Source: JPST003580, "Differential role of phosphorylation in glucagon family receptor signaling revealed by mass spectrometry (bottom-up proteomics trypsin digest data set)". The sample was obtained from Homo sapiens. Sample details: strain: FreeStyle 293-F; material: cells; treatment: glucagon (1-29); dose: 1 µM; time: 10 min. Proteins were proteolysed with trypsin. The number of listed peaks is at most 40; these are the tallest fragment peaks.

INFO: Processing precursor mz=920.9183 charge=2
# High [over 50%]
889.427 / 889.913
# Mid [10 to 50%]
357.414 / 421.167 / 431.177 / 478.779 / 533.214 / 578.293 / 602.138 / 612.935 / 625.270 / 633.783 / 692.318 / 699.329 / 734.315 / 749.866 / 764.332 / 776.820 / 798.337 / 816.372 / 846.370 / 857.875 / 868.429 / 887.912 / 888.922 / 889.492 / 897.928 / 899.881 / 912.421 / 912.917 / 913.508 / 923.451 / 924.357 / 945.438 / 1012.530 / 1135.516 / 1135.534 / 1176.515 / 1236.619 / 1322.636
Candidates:
1) KM(ox)EDSVGC(cam)LETAEEVK (0.60)
Ions assigned:
| m/z | ion |
|---|---|
| 1135.53 | y(10) |
| 633.78 | b(11)++ |
| 798.34 | b(14)++ |
| 699.33 | b(7)-CH4SO |
| 888.92 | p-CH4SO++ |
| 912.42 | p-NH3++ |
| 912.92 | p-NH3++ 13C |